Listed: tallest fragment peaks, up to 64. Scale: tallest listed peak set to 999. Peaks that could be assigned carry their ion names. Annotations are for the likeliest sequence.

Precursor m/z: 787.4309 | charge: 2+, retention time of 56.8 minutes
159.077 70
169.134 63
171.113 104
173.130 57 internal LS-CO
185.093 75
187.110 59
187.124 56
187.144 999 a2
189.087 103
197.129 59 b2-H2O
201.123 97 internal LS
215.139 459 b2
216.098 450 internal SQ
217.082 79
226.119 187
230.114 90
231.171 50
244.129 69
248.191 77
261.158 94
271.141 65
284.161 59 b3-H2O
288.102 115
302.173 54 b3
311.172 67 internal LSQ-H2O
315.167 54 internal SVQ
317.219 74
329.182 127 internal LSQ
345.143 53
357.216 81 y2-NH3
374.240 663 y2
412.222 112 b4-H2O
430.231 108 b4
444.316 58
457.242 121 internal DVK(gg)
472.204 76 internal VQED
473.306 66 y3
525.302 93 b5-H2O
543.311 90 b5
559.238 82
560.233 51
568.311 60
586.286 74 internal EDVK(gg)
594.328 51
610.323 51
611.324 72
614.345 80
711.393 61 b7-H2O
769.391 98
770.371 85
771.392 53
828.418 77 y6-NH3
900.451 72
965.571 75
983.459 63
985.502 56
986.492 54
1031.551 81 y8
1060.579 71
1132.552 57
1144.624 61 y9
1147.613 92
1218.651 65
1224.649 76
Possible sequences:
1. TLSQLSVQEDVK(gg)I | 99%
PTMs: a diglycine remnant of ubiquitin on K12
Formula: C67H116N18O25
Mass error: +7.2 ppm
Share of listed intensity explained: 59%
Bonds covered: 6 of 12
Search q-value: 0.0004
Protein: Activin receptor type-1B (ACVR1B, P36896)
Organism: Homo sapiens
Residues whose order the peaks leave open: T1-L2, S6-D10, K12-I13

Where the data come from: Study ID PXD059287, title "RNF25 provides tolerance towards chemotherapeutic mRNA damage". The sample originates from Homo sapiens. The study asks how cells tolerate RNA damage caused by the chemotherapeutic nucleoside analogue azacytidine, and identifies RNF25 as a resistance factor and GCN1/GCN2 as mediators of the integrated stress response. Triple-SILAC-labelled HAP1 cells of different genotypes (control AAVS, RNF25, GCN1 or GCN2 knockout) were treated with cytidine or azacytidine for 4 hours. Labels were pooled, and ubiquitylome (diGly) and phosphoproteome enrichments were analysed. Sample conditions: strain: HAP1; material: cells; dose: 5 µM; time: 4 hours; extract: diGly (ubiquitin remnant) peptide enrichment. The digestion used trypsin. Mass spectrometer: Q Exactive Plus. Fragmentation method: HCD.